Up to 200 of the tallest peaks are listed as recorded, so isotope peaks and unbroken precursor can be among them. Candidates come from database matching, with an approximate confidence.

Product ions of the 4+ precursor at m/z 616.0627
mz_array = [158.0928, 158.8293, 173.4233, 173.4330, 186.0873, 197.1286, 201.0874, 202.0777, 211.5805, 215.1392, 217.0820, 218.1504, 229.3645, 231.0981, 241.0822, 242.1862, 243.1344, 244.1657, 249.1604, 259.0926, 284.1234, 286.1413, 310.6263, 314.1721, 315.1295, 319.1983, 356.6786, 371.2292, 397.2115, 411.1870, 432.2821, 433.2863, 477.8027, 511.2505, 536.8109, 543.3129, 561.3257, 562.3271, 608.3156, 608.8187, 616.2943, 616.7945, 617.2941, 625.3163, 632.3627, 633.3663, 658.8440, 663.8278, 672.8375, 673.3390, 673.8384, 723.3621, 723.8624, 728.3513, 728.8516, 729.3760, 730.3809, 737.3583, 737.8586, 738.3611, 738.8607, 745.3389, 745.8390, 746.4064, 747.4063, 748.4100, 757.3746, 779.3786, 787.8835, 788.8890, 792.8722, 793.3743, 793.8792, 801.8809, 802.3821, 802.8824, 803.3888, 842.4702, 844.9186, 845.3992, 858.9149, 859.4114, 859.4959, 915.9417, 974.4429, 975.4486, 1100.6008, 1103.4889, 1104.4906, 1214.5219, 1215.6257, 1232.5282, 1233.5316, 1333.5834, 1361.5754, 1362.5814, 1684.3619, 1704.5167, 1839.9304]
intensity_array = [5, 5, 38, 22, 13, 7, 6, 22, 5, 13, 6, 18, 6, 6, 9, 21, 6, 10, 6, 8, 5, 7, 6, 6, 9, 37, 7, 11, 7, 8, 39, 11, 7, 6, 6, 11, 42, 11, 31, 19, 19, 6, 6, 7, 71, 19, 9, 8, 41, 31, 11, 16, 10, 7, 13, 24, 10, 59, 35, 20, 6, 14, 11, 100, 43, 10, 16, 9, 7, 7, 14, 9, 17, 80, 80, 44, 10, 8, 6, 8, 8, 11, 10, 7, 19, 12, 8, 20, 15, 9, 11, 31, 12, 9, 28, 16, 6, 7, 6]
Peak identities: 158.0928: internal NA-CO, 186.0873: internal NA, 197.1286: internal LT-H2O, 201.0874: internal AE, 215.1392: internal LT, 218.1504: y2, 231.0981: internal ET, 241.0822: internal EE-H2O, 242.1862: b2, 243.1344: internal LE, 259.0926: internal EE, 314.1721: internal AEL, 315.1295: internal NAE, 319.1983: y3, 371.2292: b3, 432.2821: y4, 433.2863: y4 M+1, 543.3129: y5-H2O, 561.3257: y5, 562.3271: y5 M+1, 608.3156: b10^2, 608.8187: b10^2 M+1, 632.3627: y6, 633.3663: y6 M+1, 663.8278: b11-H2O^2, 672.8375: b11^2, 673.3390: b11^2 M+1, 673.8384: b11^2 M+2, 728.3513: b12-H2O^2, 728.8516: b12-NH3^2, 729.3760: y7-NH3, 730.3809: y7-NH3 M+1, 737.3583: b12^2, 737.8586: b12^2 M+1, 738.3611: b12^2 M+2, 738.8607: b12^2 M+3, 746.4064: y7, 747.4063: y7 M+1, 748.4100: y7 M+2, 792.8722: b13-H2O^2, 793.3743: b13-H2O^2 M+1, 793.8792: y14-NH3^2, 801.8809: b13^2, 802.3821: b13^2 M+1, 802.8824: b13^2 M+2, 803.3888: b13^2 M+3, 842.4702: y8-NH3, 859.4959: y8, 1100.6008: b9, 1215.6257: b10
Proposed peptide: LKETTERLEDEEEINAELTAK
Match confidence: very strong
Molecular formula: C103H173N27O42; Theoretical neutral mass: 2460.2231 Da; Precursor error: -0.6 ppm; Bonds covered: 13 of 20; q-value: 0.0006; Neutral mass: 2460.222 Da

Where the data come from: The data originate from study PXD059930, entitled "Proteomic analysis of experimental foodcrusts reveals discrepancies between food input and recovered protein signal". Proteins were digested with trypsin. Mass spectrometer Orbitrap Fusion, fragmentation HCD.